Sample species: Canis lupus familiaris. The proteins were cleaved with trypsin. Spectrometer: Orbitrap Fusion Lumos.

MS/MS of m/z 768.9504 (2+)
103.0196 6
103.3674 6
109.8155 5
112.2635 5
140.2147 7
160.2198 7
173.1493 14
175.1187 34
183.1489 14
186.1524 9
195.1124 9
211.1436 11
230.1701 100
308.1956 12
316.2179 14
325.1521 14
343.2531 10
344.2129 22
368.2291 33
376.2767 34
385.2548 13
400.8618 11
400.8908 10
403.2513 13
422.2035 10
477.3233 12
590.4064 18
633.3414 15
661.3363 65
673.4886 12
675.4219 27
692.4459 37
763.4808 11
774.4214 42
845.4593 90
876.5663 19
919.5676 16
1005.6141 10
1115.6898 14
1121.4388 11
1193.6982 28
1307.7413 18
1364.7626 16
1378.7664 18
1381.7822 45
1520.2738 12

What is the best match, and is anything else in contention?
[+229.1629]-NSTEIAPPLPIR 0.99

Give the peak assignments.
y1+	175.1187
internal-PL-CO	183.1489
internal-PP	195.1124
internal-PL	211.1436
intact tag	230.1701
internal-PPL	308.1956
a1+	316.2179
b1+	344.2129
y3-NH3+	368.2291
y3+	385.2548
a2+	403.2513
a4+	633.3414
b4+	661.3363
y6-NH3+	675.4219
y6+	692.4459
y7+	763.4808
b5+	774.4214
b6+	845.4593
y8+	876.5663
y9+	1005.6141
y11+	1193.6982